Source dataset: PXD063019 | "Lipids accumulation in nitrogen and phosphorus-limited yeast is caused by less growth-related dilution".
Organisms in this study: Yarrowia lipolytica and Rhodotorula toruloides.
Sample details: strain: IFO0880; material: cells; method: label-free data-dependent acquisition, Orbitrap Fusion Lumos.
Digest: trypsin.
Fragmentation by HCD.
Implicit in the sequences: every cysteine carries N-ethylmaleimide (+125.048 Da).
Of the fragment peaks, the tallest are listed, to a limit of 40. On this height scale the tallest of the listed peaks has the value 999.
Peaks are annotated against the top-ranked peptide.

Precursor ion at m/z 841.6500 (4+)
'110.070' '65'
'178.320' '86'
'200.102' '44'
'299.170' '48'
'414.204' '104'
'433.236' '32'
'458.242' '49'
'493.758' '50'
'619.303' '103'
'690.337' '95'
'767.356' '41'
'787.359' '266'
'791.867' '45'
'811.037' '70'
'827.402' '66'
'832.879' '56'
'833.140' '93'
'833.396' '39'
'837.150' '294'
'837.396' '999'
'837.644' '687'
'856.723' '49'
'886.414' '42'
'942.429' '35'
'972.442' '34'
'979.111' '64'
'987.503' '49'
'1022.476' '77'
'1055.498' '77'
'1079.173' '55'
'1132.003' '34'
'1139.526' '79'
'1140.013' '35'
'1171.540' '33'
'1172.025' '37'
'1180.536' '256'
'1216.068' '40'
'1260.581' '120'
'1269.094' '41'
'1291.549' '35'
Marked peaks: [(433.236, "y5"), (619.303, "y7 +GE"), (690.337, "y8 +A"), (827.402, "y9 +H"), (414.204, "y9 2+"), (1132.003, "y21 2+"), (1180.536, "y22 2+ +P"), (787.359, "y22 3+"), (1216.068, "y23 2+ +A"), (811.037, "y23 3+"), (856.723, "y24 3+ +H"), (1022.476, "y28 3+"), (1055.498, "y29 3+ +V"), (1079.173, "y30 3+ +A"), (200.102, "b2 +QA"), (299.170, "b3 +V"), (1269.094, "b22 2+"), (1171.540, "y22-H2O 2+"), (1172.025, "y22-NH3 2+"), (458.242, "b8-H2O 2+"), (987.503, "b9-NH3"), (493.758, "b9-H2O 2+"), (1139.526, "b20-NH3 2+"), (1260.581, "b22-NH3 2+"), (837.150, "precursor-H2O 4+"), (837.396, "precursor-NH3 4+"), (110.070, "imm H"), (837.644, "precursor-NH3 4+ isotope")]
First choice: QAVLQQQHAPPTSYRDEETDLEHAGEAGGTK (90%)
Modified residues: none
Chemical formula: C141H219N43O53
Precursor mass error: -1.6 ppm
Share of listed intensity explained: 87%
Bond coverage: 11 of 30
Neutral mass: 3362.571 Da